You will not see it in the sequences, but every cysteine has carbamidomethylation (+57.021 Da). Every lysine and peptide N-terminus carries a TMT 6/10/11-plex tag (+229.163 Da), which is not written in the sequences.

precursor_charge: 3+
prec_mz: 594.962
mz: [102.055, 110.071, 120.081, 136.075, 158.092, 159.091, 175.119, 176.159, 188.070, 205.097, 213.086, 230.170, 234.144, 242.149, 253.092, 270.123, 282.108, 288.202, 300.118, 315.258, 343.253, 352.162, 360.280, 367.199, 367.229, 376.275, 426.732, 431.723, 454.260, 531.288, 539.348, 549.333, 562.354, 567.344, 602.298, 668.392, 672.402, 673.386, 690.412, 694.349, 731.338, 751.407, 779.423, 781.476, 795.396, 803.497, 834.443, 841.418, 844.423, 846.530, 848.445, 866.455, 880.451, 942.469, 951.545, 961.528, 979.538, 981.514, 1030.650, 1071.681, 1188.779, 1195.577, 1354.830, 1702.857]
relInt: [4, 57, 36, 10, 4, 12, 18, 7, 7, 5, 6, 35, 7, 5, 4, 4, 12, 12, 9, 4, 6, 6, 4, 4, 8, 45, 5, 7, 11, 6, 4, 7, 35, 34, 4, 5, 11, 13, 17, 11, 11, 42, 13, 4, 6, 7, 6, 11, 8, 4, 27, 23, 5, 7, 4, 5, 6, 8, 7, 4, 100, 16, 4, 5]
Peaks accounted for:
H immonium: 110.071
F immonium: 120.081
intact tag: 230.170
b8: 1195.577
W immonium: 159.091
b4: 731.338
b5: 844.423
y2: 352.162
y1: 205.097
E immonium: 102.055
b3: 602.298
First choice: ENEELVHDVHFW
Chance of being right: 0.40

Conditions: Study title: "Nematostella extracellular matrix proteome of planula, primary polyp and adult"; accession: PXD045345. The sample material stems from Nematostella vectensis. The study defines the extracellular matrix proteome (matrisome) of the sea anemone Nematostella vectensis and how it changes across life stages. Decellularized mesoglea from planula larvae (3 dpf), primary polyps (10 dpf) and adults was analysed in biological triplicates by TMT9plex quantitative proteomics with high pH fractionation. Sample conditions: material: decellularized mesoglea (extracellular matrix). Proteolysis: trypsin. The data come from Q Exactive.